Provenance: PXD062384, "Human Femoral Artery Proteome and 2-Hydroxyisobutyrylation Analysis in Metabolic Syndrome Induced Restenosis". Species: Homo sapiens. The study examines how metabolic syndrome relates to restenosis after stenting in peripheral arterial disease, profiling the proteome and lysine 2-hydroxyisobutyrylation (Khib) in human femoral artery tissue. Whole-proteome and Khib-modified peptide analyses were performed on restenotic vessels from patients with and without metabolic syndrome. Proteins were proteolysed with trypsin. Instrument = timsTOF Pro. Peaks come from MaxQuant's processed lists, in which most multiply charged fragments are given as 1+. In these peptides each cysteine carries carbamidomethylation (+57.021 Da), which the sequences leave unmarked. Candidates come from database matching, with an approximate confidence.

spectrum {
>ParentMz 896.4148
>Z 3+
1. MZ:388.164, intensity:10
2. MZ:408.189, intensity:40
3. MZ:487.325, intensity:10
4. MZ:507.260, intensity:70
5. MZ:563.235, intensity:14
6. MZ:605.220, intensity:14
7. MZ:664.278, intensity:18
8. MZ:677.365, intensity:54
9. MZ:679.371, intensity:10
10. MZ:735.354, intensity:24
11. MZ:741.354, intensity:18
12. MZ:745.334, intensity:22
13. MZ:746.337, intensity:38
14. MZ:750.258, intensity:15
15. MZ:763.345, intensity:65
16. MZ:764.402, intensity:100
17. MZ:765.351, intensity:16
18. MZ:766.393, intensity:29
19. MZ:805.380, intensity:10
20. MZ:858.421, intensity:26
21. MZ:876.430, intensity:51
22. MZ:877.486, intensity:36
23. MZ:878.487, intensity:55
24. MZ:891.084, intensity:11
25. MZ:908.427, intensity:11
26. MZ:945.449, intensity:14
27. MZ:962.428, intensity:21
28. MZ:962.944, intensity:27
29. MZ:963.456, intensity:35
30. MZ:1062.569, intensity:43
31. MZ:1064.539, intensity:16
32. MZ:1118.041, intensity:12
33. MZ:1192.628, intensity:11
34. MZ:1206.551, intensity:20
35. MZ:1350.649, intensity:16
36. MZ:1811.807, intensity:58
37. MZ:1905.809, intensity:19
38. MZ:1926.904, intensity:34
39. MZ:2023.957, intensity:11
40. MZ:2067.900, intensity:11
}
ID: TGPCFTVISN(+0.98)QMCQGQLSGIVCTK
Confidence: fair, 80%
Alternative assignments: TGPCFTVISNQ(+0.98)MCQGQLSGIVCTK, speculative, 15%
The fragments leave the site open.
Source protein: Fibrillin-1 (FBN1, P35555)
Location: 183-206
Organism: Homo sapiens
Ion assignments (best match): 408.189 -> y3 | 507.260 -> y4 | 677.365 -> y6 | 764.402 -> y7 | 877.486 -> y8 | 1062.569 -> y10 | 1350.649 -> y12 | 741.354 -> y13++ | 805.380 -> y14++ | 1811.807 -> y16 | 962.944 -> y17++ | 2023.957 -> y18 | 563.235 -> b5 | 664.278 -> b6 | 763.345 -> b7 | 876.430 -> b8 | 963.456 -> b9 | 1206.551 -> b11 | 2067.900 -> b19 | 745.334 -> b7-H2O | 858.421 -> b8-H2O | 945.449 -> b9-H2O | 1905.809 -> b17-H2O | 735.354 -> a7